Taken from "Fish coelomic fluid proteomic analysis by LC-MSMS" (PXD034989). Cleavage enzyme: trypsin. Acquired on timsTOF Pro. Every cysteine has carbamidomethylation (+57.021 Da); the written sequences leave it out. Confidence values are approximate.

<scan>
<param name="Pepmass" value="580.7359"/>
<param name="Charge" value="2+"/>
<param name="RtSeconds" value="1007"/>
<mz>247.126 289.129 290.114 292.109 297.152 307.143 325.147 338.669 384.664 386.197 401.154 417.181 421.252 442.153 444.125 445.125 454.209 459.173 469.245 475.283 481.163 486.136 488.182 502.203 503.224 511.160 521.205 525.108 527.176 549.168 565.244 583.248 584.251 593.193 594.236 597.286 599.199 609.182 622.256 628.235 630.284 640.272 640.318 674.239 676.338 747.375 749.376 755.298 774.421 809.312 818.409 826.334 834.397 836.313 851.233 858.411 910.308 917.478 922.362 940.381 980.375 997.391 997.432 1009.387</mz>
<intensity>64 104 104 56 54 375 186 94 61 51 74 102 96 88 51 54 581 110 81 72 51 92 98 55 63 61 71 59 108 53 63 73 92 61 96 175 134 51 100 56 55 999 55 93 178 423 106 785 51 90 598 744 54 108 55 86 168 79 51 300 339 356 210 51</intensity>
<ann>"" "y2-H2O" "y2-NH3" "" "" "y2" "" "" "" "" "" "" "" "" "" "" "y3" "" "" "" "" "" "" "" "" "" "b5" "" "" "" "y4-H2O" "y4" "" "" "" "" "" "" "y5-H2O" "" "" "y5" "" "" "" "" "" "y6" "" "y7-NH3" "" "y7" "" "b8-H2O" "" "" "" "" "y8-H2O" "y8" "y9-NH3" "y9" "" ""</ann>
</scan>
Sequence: YGNADGEFCK [99%]
Calculated monoisotopic mass: 1159.4604 Da | Matched intensity: 52% | Cleavages seen: 8 of 9 | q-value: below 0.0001 | Protein: 72 kDa type IV collagenase (mmp2, A0A8D0AE46) | Protein positions: 226-235 | Residues whose order the peaks leave open: C9-K10